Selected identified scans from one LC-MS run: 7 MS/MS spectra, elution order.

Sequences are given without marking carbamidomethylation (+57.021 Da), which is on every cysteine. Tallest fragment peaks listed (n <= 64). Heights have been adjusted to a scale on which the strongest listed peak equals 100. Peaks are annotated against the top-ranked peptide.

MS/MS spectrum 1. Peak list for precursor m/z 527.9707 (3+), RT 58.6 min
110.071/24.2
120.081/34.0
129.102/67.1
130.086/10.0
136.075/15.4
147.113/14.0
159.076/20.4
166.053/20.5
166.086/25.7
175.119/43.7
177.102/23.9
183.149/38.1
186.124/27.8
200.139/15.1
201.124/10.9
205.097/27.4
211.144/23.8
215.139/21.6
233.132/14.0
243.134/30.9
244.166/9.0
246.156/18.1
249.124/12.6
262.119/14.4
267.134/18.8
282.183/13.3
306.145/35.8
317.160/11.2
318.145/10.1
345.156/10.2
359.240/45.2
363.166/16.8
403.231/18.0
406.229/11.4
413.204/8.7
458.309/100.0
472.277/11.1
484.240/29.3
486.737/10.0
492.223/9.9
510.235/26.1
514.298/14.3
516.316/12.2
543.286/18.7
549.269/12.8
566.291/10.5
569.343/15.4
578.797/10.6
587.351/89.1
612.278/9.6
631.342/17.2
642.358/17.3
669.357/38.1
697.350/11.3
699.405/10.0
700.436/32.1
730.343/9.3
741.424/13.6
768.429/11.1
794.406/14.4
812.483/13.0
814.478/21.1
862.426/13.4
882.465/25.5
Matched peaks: [(175.12, "y1 +R"), (246.16, "y2 +A"), (359.24, "y3 +L"), (458.31, "y4 +V"), (587.35, "y5 +E"), (700.44, "y6 +L"), (814.48, "y7 +N"), (186.12, "b2 +GK"), (669.36, "b7"), (768.43, "b8 +V"), (882.47, "b9 +N"), (569.34, "y5-18"), (282.18, "internal-PLA"), (484.24, "internal-PLASD")]
Assignment: GKPLASDVNLEVLAR
Confidence in the match: 99%
Modified residues: none | Formula: C69H120N20O22 | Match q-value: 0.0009 | Observed mass: 1580.890 Da

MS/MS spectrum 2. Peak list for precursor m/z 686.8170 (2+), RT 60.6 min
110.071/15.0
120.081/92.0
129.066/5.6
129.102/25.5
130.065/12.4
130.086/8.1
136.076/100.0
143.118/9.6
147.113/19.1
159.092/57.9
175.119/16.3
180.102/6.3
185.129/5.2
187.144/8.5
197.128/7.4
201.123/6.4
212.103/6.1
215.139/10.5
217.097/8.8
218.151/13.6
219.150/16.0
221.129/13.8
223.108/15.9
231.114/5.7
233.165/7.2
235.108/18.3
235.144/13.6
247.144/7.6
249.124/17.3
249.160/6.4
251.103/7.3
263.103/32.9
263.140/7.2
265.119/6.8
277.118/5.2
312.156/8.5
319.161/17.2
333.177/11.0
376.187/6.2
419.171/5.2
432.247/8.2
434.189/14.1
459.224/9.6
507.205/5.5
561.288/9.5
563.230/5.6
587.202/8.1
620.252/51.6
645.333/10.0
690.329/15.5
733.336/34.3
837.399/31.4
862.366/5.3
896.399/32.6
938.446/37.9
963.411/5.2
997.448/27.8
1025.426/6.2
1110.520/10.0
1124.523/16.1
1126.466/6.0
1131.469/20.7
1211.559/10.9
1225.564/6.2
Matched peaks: [(147.11, "y1 +K"), (319.16, "y3 +GD"), (434.19, "y4 +D"), (563.23, "y5 +E"), (620.25, "y6 +G"), (733.34, "y7 +I"), (896.40, "y8 +Y"), (997.45, "y9 +T"), (1225.56, "y11 +DL"), (263.10, "b2 +FD"), (376.19, "b3 +L"), (129.10, "y1-18"), (130.09, "y1-17"), (459.22, "b4-18"), (235.11, "a2"), (187.14, "internal-LT-28"), (197.13, "internal-LT-18"), (215.14, "internal-LT"), (265.12, "internal-TY"), (120.08, "Imm-F"), (136.08, "Imm-Y")]
Assignment: FDLTYIGEDGDK
Confidence in the match: 99%
Modified residues: none | Formula: C61H89N13O23 | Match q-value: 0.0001 | Observed mass: 1371.619 Da
Likely interfering peptide: YSWTFEEVDAK [z=2] - y2 218.15, b2 251.10, y3 333.18, y4 432.25, y5 561.29, y6 690.33, y7 837.40, y8 938.45, y9 1124.52, y10 1211.56

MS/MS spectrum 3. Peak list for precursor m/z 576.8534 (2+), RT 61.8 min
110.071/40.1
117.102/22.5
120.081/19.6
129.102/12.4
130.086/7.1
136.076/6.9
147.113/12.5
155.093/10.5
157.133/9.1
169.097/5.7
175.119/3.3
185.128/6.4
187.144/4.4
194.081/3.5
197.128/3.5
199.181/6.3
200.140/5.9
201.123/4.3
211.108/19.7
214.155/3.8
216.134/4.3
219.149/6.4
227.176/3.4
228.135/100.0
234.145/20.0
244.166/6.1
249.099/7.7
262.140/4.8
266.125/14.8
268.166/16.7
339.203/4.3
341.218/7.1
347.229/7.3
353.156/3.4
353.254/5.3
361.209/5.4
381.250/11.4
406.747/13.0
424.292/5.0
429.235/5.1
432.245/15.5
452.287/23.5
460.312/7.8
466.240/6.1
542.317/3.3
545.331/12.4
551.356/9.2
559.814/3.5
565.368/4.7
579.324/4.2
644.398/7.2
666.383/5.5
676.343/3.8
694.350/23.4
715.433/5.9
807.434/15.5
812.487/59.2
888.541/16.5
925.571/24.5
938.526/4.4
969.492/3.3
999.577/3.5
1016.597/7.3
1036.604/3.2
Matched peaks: [(147.11, "y1 +K"), (262.14, "y2 +D"), (361.21, "y3 +V"), (432.25, "y4 +A"), (545.33, "y5 +I"), (644.40, "y6 +V"), (715.43, "y7 +A"), (812.49, "y8 +P"), (406.75, "y8^2"), (925.57, "y9 +L"), (228.14, "b2 +VQ"), (341.22, "b3 +L"), (129.10, "y1-18"), (130.09, "y1-17"), (1036.60, "y10-17"), (211.11, "b2-17"), (200.14, "a2"), (157.13, "internal-IA-28"), (169.10, "internal-PA"), (185.13, "internal-IA"), (268.17, "internal-PAV"), (339.20, "internal-QLP"), (381.25, "internal-LPAV"), (452.29, "internal-PAVIA"), (551.36, "internal-PAVIAV")]
Assignment: VQLPAVIAVDK
Confidence in the match: 99%
Modified residues: none | Formula: C53H93N13O15 | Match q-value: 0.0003 | Observed mass: 1151.692 Da
Likely interfering peptide: HQSILDILSK [z=2] - y2 234.15, b2 266.13, y3 347.23, b3 353.16, y4 460.31, b4 466.24, b5 579.32, b6 694.35, b7 807.43, y8 888.54, y9 1016.60

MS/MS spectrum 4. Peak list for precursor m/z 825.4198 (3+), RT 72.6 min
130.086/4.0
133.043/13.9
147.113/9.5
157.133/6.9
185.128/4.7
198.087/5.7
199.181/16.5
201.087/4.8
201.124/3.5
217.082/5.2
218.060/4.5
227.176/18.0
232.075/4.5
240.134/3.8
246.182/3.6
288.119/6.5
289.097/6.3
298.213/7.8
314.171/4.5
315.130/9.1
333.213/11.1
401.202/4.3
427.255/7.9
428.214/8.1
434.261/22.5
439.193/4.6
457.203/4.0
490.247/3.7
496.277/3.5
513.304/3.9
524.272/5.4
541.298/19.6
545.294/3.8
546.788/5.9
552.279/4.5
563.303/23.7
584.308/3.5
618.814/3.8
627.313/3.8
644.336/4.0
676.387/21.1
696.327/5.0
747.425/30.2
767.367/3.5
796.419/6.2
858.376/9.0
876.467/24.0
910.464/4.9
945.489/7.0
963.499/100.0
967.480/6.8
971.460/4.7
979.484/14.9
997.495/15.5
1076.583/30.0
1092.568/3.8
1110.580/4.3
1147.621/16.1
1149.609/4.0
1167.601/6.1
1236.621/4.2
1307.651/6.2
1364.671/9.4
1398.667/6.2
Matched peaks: [(147.11, "y1 +K"), (246.18, "y2 +V"), (333.21, "y3 +S"), (434.26, "y4 +T"), (563.30, "y5 +E"), (676.39, "y6 +I"), (747.43, "y7 +A"), (876.47, "y8 +E"), (963.50, "y9 +S"), (1076.58, "y10 +I"), (1147.62, "y11 +A"), (1307.65, "y12 +C"), (1364.67, "y13 +G"), (967.48, "y20^2"), (227.18, "b2 +IL"), (298.21, "b3 +A"), (427.26, "b4 +E"), (541.30, "b5 +N"), (796.42, "b8 +PGT"), (910.46, "b10 +GG"), (997.50, "b11 +S"), (1110.58, "b12 +L"), (1167.60, "b13 +G"), (1398.67, "b15 +CA"), (130.09, "y1-17"), (545.29, "y5-18"), (945.49, "y9-18"), (524.27, "b5-17"), (979.48, "b11-18"), (1092.57, "b12-18"), (199.18, "a2"), (513.30, "a5"), (157.13, "internal-LA-28"), (185.13, "internal-LA"), (201.09, "internal-AE"), (201.12, "internal-SL"), (217.08, "internal-SE"), (218.06, "internal-GC"), (232.08, "internal-CA"), (288.12, "internal-SEA"), (289.10, "internal-GCA"), (314.17, "internal-LAE"), (315.13, "internal-AEN"), (401.20, "internal-AISE"), (428.21, "internal-LAEN"), (457.20, "internal-PGTGGS"), (133.04, "Imm-C(cam)")]
Assignment: ILAENPGTGGSLGCAISEAIETSVK
Confidence in the match: 99%
Modified residues: only the fixed ones | Formula: C104H176N28O39S | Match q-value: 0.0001 | Observed mass: 2473.238 Da

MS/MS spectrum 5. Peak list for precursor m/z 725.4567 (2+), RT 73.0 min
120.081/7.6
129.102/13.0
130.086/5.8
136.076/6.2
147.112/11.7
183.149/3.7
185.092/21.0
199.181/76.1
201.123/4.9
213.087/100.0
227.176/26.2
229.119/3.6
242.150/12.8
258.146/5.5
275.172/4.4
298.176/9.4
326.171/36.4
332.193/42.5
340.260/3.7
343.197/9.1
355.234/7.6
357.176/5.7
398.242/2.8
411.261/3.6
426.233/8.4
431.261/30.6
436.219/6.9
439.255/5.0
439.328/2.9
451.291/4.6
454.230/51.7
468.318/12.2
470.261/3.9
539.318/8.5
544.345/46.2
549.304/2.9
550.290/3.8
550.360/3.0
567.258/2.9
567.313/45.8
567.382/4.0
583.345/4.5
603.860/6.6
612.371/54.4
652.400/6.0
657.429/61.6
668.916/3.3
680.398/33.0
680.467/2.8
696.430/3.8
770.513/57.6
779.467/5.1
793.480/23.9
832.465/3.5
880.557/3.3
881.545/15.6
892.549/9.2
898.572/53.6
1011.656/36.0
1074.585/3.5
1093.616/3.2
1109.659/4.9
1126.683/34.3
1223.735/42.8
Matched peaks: [(147.11, "y1 +K"), (275.17, "y2 +Q"), (332.19, "y3 +G"), (431.26, "y4 +V"), (544.35, "y5 +L"), (657.43, "y6 +I"), (770.51, "y7 +I"), (898.57, "y8 +Q"), (1011.66, "y9 +I"), (1126.68, "y10 +D"), (1223.74, "y11 +P"), (612.37, "y11^2"), (668.92, "y12^2 +L"), (227.18, "b2 +IL"), (439.26, "b4 +PD"), (680.40, "b6 +IQ"), (793.48, "b7 +I"), (129.10, "y1-18"), (130.09, "y1-17"), (258.15, "y2-17"), (881.55, "y8-17"), (1109.66, "y10-17"), (603.86, "y11-17^2"), (199.18, "a2"), (411.26, "a4"), (652.40, "a6"), (185.09, "internal-PD-28"), (201.12, "internal-DI-28"), (213.09, "internal-PD"), (229.12, "internal-DI"), (242.15, "internal-IQ"), (326.17, "internal-LPD"), (340.26, "internal-IIL"), (355.23, "internal-IQI"), (357.18, "internal-DIQ"), (398.24, "internal-LVGQ"), (439.33, "internal-IILV"), (454.23, "internal-PDIQ"), (468.32, "internal-IQII"), (470.26, "internal-DIQI"), (567.31, "internal-PDIQI")]
Assignment: ILPDIQIILVGQK
Confidence in the match: 99%
Modified residues: none | Formula: C68H120N16O18 | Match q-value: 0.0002 | Observed mass: 1448.899 Da

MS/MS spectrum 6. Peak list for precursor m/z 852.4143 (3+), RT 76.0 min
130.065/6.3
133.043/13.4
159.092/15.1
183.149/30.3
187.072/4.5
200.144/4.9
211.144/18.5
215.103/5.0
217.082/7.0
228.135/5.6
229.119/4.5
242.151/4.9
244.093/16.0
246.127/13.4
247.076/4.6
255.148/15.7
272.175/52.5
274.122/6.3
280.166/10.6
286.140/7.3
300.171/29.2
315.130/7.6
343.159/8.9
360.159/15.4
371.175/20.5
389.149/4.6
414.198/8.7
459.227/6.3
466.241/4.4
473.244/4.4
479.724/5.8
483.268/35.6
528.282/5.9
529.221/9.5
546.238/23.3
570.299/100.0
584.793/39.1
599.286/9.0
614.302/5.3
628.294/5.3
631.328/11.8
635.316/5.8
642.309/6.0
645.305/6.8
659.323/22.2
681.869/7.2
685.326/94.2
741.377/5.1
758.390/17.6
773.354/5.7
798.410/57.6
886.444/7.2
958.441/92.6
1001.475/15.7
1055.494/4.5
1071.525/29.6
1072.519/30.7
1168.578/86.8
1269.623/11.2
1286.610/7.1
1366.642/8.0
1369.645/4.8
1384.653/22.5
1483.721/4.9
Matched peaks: [(483.27, "y4"), (570.30, "y5 +S"), (685.33, "y6 +D"), (798.41, "y7 +I"), (958.44, "y8 +C"), (479.72, "y8^2"), (1071.53, "y9 +L"), (1168.58, "y10 +P"), (584.79, "y10^2"), (1269.62, "y11 +T"), (635.32, "y11^2"), (1384.65, "y12 +D"), (1483.72, "y13 +V"), (300.17, "b2 +WL"), (546.24, "b4 +MD"), (659.32, "b5 +I"), (758.39, "b6 +V"), (886.44, "b7 +Q"), (1001.48, "b8 +D"), (1072.52, "b9 +A"), (1286.61, "b11 +VD"), (255.15, "y2-17"), (466.24, "y4-17"), (1366.64, "y12-18"), (1055.49, "b9-17"), (1369.65, "b12-18"), (631.33, "a5"), (183.15, "internal-PL-28"), (187.07, "internal-DA"), (211.14, "internal-PL"), (215.10, "internal-VD"), (217.08, "internal-DT"), (228.14, "internal-VQ"), (229.12, "internal-DI"), (244.09, "internal-QD"), (246.13, "internal-LC-28"), (247.08, "internal-MD"), (274.12, "internal-LC"), (286.14, "internal-DAV"), (315.13, "internal-QDA"), (343.16, "internal-VQD"), (360.16, "internal-LMD"), (371.18, "internal-PLC"), (389.15, "internal-CID"), (414.20, "internal-VQDA"), (459.23, "internal-MDIV"), (473.24, "internal-LMDI"), (599.29, "internal-PLCID"), (133.04, "Imm-C(cam)"), (159.09, "Imm-W")]
Assignment: WLMDIVQDAVDTPLCIDSPNPR
Confidence in the match: 99%
Modified residues: only the fixed ones | Formula: C111H175N29O36S2 | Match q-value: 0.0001 | Observed mass: 2554.221 Da

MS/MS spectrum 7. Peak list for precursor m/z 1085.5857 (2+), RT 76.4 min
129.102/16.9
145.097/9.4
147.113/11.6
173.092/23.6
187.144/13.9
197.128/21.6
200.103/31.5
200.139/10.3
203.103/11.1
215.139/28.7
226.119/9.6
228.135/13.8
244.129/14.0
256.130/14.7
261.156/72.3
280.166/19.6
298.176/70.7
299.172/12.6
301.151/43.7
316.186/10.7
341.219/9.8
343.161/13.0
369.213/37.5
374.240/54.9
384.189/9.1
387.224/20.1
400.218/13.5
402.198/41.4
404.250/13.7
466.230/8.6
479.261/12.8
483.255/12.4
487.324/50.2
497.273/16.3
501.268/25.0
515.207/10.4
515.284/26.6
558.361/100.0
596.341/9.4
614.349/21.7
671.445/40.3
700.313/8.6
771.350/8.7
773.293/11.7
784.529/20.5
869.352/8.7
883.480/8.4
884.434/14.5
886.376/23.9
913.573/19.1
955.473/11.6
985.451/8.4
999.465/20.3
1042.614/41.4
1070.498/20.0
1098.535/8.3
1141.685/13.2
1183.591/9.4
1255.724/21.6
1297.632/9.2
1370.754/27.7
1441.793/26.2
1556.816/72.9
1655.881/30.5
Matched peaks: [(147.11, "y1 +K"), (261.16, "y2 +N"), (374.24, "y3 +I"), (487.32, "y4 +L"), (558.36, "y5 +A"), (671.45, "y6 +I"), (784.53, "y7 +L"), (913.57, "y8 +E"), (1042.61, "y9 +E"), (1141.69, "y10 +V"), (1255.72, "y11 +N"), (1370.75, "y12 +D"), (1441.79, "y13 +A"), (1556.82, "y14 +D"), (1655.88, "y15 +V"), (215.14, "b2 +IT"), (316.19, "b3 +T"), (387.22, "b4 +A"), (515.28, "b5 +Q"), (614.35, "b6 +V"), (129.10, "y1-18"), (244.13, "y2-17"), (197.13, "b2-18"), (298.18, "b3-18"), (369.21, "b4-18"), (497.27, "b5-18"), (596.34, "b6-18"), (187.14, "a2"), (145.10, "internal-TA-28"), (173.09, "internal-TA"), (200.10, "internal-AQ"), (200.14, "internal-QV-28"), (203.10, "internal-TT"), (228.14, "internal-QV"), (299.17, "internal-AQV"), (301.15, "internal-TAQ"), (341.22, "internal-LIN"), (343.16, "internal-QVD"), (400.22, "internal-TAQV"), (402.20, "internal-TTAQ")]
Assignment: ITTAQVDADNVEELIALINK
Confidence in the match: 99%
Modified residues: none | Formula: C94H160N24O34 | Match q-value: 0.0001 | Observed mass: 2169.157 Da

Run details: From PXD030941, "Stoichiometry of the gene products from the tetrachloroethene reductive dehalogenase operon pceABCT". The sample is from Dehalobacter restrictus. Protease: trypsin. Instrument: Orbitrap Exploris 480 (fragmentation by HCD).